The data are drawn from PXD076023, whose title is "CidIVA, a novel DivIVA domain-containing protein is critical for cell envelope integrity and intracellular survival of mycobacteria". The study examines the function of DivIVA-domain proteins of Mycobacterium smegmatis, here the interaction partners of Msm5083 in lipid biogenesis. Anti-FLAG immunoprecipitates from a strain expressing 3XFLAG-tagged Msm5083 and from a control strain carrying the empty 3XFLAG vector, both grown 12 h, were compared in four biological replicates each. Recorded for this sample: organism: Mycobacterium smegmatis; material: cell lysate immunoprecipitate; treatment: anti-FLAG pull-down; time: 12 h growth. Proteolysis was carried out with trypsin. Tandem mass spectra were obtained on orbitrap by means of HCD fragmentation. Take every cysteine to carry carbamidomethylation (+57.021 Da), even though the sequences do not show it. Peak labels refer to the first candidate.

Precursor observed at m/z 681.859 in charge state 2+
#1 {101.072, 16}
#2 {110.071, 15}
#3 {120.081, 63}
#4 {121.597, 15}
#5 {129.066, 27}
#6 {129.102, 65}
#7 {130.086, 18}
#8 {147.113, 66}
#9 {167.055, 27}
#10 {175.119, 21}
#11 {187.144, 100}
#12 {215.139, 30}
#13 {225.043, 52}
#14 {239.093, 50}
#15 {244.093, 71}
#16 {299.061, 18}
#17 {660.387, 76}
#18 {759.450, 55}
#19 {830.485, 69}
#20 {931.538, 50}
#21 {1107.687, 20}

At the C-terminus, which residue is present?
K, that is, lysine.

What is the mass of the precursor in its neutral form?
M = (m/z − 1.00728) × 2 = 1361.703 Da.

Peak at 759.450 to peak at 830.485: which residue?
The spacing comes out at 71.035. That corresponds to alanine (A), residue mass 71.037.

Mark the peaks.
y1 (147.113), y6 (660.387), y7 (759.450), y8 (830.485), y9 (931.538), b2 (129.066), b3 (244.093), y1-H2O (129.102), y1-NH3 (130.086), a2 (101.072), TL-CO internal (187.144), TL internal (215.139)

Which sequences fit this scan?
AGDSTTAVGETLLK [0.99]